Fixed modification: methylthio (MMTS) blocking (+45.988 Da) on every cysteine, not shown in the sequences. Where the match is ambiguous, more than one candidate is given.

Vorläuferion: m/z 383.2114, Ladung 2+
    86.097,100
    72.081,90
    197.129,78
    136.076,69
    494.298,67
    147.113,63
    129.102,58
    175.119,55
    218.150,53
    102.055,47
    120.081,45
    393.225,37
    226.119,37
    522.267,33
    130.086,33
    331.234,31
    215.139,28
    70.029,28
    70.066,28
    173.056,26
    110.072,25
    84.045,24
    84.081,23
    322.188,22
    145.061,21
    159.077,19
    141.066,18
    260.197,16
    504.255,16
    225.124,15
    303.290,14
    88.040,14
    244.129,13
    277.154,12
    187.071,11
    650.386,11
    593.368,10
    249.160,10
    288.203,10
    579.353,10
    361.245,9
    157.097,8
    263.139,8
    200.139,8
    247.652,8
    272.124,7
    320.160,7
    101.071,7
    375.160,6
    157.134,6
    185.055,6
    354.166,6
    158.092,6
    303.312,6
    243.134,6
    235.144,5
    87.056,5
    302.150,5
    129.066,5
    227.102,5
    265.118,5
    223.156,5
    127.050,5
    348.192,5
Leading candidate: N(deam)GVYLAK [99%]
Modifications: deamidation on N1 | Molecular formula: C35H56N8O11 | Calculated mass: 764.4069 Da | Precursor mass error: +1.8 ppm | Matched intensity: 52% | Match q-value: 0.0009 | Order taken from the database: none
Assigned peaks: 72.081: imm V; 84.081: imm K-NH3; 86.097: imm L/I; 88.040: a1; 129.102: y1-H2O; 130.086: y1-NH3; 136.076: imm Y; 145.061: a2; 147.113: y1; 157.097: int GV; 173.056: b2; 200.139: y2-H2O; 218.150: y2; 235.144: int VY-CO; 244.129: a3; 247.652: y4^2+; 249.160: int YL-CO; 263.139: int VY; 272.124: b3; 277.154: int YL; 320.160: int GVY; 331.234: y3; 348.192: int YLA; 494.298: y4; 593.368: y5; 650.386: y6

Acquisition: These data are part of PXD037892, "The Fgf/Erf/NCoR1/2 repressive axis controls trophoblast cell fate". Taxon: Mus musculus. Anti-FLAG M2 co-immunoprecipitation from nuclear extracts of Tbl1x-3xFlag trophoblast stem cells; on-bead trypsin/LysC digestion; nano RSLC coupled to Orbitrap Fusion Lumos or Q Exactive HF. Recorded for this sample: strain: TSGFP trophoblast stem cell line; material: trophoblast stem cells; genotype: Tbl1x-3xFlag overexpression; treatment: PD0325901; dose: 3 µM; extract: anti-FLAG co-immunoprecipitation of nuclear extract, on-bead digest; method: Q Exactive HF. Peptides were produced with trypsin as the protease. MS/MS fragmentation: HCD.